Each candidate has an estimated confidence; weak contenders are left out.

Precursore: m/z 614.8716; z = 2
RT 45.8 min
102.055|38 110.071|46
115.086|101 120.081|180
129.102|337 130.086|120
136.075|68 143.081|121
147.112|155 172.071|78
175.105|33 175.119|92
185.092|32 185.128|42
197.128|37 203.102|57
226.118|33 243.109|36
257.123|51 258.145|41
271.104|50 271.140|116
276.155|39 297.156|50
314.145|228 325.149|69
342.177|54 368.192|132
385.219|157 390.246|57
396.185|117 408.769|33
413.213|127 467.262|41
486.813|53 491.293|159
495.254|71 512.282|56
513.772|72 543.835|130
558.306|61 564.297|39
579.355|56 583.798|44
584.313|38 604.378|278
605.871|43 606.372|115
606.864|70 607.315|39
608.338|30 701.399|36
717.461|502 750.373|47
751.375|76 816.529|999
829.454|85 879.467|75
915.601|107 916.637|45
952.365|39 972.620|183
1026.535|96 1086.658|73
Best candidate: AANGVVILTSKR
Posterior probability: 99%
Also possible: -
PTMs: none
Chemical formula: C53H97N17O16
Calculated mass: 1227.7299 Da
Intensity explained: 61%
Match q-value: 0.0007
Observed mass: 1227.729 Da
Order not shown by the fragments: S10-K11
What each peak is: 115.09 a_2, 143.08 b_2, 172.07 int. NG, 175.12 y_1, 243.11 int. ANG, 257.12 b_3, 271.14 int. NGV, 314.15 b_4, 342.18 int. ANGV, 385.22 a_5, 390.25 y_3, 396.19 b_5-NH3, 408.77 y_7++, 413.21 b_5, 486.81 y_9++, 491.29 y_4, 495.25 b_6-NH3, 512.28 b_6, 543.84 y_10++, 579.36 y_11++, 604.38 y_5, 605.87 precursor-H2O++, 608.34 b_7-NH3, 717.46 y_6, 816.53 y_7, 915.60 y_8, 972.62 y_9, 1086.66 y_10

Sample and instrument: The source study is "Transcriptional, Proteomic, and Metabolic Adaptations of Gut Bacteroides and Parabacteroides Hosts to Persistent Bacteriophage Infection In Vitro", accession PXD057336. Protease for the digest: trypsin. Spectra were acquired by HCD fragmentation; the instrument was Orbitrap Exploris 480.